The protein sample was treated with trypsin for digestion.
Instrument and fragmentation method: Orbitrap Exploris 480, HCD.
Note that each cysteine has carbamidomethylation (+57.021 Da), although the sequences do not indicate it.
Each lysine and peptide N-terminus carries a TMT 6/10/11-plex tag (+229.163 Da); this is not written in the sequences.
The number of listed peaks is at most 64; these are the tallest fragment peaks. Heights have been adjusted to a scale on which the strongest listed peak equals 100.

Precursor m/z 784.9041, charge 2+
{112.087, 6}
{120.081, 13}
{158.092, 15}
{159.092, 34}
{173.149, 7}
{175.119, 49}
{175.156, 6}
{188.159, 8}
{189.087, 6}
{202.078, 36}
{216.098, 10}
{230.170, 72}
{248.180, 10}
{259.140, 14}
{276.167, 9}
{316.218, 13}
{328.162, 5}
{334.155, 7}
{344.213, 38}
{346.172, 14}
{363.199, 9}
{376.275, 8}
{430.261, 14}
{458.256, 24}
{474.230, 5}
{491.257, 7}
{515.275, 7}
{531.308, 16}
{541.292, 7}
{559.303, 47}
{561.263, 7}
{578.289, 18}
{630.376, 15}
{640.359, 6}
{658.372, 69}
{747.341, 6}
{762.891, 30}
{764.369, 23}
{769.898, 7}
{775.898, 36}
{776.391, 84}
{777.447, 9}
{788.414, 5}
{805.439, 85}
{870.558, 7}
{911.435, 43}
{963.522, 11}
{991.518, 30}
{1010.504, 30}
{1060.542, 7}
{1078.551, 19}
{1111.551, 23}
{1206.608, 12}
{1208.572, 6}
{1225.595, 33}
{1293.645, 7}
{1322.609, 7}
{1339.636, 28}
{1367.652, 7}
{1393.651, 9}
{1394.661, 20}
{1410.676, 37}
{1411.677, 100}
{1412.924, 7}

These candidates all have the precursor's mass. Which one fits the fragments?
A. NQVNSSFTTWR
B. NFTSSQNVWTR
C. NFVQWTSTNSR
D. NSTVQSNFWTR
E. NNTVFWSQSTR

Option: E; peptide: NNTVFWSQSTR.

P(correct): 0.99
Interpreted peaks:
* 112.087 = immonium R-NH3
* 120.081 = immonium F
* 158.092 = y1-NH3
* 159.092 = immonium W
* 175.119 = y1
* 189.087 = ST internal
* 216.098 = NT internal
* 230.170 = tag ion
* 259.140 = y2-NH3
* 276.167 = y2
* 316.218 = a1
* 334.155 = FW internal
* 344.213 = b1
* 346.172 = y3-NH3
* 363.199 = y3
* 430.261 = a2
* 458.256 = b2
* 474.230 = y4-NH3
* 491.257 = y4
* 531.308 = a3
* 541.292 = b3-H2O
* 559.303 = b3
* 561.263 = y5-NH3
* 578.289 = y5
* 630.376 = a4
* 640.359 = b4-H2O
* 658.372 = b4
* 747.341 = y6-NH3
* 764.369 = y6
* 775.898 = precursor-H2O^2+
* 776.391 = precursor-NH3^2+
* 777.447 = a5
* 788.414 = b5-NH3
* 805.439 = b5
* 911.435 = y7
* 963.522 = a6
* 991.518 = b6
* 1010.504 = y8
* 1060.542 = b7-H2O
* 1078.551 = b7
* 1111.551 = y9
* 1206.608 = b8
* 1208.572 = y10-NH3
* 1225.595 = y10
* 1293.645 = b9